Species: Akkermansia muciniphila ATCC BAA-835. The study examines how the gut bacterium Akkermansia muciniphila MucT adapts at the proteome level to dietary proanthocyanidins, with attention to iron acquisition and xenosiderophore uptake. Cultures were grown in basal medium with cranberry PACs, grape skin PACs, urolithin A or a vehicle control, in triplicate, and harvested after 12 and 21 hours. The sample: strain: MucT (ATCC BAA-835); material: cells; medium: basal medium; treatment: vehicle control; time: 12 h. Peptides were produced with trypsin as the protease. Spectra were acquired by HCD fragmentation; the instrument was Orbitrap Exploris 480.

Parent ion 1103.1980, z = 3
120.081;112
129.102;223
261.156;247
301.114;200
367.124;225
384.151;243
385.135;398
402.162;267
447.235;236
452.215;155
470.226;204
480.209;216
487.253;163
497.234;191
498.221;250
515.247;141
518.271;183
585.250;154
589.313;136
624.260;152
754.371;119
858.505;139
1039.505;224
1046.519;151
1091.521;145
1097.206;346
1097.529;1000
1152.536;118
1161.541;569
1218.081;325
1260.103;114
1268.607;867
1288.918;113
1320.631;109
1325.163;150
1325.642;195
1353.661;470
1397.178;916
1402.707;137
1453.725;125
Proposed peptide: QGDTISGITIEDNADDLFTEQADRIAAWNK, very strong
Calculated mass: 3306.5640 Da
Precursor error: +2.5 ppm
Explained intensity: 84%
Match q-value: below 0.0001
Protein: Peptidyl-prolyl cis-trans isomerase (Amuc_1026, B2UQW7)
Residues: 134-163
Marked peaks:
- 1097.529: p-NH3+++
- 1397.178: y25++
- 1268.607: y22++
- 1161.541: y20++
- 1353.661: y24++
- 385.135: b4-NH3
- 1097.206: p-H2O+++
- 1218.081: y21++
- 402.162: b4
- 498.221: b5-NH3
- 261.156: y2
- 384.151: b4-H2O
- 447.235: y3
- 1039.505: y18++
- 129.102: y1-H2O
- 301.114: b3
- 497.234: b5-H2O
- 518.271: y4
- 487.253: a5
- 585.250: b6-NH3
- 1325.163: y23++
- 515.247: b5
- 858.505: y7
- 1402.707: y12
- 589.313: y5
- 1453.725: y26++
- 754.371: b8-H2O
- 1152.536: y20-H2O++
- 1260.103: y22-NH3++
- 120.081: imm F